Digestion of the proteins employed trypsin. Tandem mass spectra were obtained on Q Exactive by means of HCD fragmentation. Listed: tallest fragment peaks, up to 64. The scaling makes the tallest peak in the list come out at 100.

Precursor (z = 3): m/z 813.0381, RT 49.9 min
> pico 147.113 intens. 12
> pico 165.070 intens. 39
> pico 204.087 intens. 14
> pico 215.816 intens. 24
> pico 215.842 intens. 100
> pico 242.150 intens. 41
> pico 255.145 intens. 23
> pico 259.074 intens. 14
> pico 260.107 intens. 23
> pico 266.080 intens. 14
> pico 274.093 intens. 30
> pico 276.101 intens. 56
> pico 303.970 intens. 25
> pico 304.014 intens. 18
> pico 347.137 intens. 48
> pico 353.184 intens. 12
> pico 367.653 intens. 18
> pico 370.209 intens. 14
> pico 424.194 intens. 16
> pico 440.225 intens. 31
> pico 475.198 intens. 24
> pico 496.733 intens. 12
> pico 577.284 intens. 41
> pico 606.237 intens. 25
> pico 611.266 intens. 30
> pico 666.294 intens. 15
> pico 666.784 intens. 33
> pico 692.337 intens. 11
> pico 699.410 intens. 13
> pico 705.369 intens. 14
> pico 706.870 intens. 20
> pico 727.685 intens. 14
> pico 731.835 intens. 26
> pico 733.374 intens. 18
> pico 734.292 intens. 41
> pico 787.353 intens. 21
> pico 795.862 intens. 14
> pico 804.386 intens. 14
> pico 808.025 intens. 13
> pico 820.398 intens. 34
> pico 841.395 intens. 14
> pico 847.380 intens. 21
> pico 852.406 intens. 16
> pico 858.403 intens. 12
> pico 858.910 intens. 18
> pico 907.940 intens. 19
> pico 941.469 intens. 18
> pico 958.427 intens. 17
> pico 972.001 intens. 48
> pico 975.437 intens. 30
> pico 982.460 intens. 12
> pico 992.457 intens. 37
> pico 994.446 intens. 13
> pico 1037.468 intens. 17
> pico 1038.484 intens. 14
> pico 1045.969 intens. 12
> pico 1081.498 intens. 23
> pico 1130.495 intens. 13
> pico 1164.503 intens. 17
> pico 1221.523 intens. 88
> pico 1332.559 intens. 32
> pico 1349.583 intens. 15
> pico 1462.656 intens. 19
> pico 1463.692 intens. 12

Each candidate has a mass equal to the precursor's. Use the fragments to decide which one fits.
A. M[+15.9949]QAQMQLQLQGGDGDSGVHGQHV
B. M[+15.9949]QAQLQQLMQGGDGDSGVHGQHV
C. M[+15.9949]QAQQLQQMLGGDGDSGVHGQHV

Candidate A, M[+15.9949]QAQMQLQLQGGDGDSGVHGQHV. Matching the b and y ions to the spectrum gives 23 for A, 16 for B and 15 for C.

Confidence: 99%
Labelled peaks:
1221.523 y13
276.101 b2
347.137 b3
242.150 internal QL
734.292 b6
577.284 y5
992.457 y10
820.398 y8
666.784 y14-NH3^2+
1332.559 y14-NH3
440.225 y4
611.266 y13^2+
975.437 b8
731.835 y15^2+
606.237 b5
475.198 b4
1081.498 y21^2+
255.145 y2
260.107 internal QM
847.380 b7
787.353 y16-NH3^2+
1462.656 y15
733.374 y7
1037.468 y20-NH3^2+
1164.503 y12
852.406 y17^2+
1349.583 y14
666.294 y14-H2O^2+
259.074 b2-NH3
795.862 y16^2+
370.209 internal QLQ
496.733 y10^2+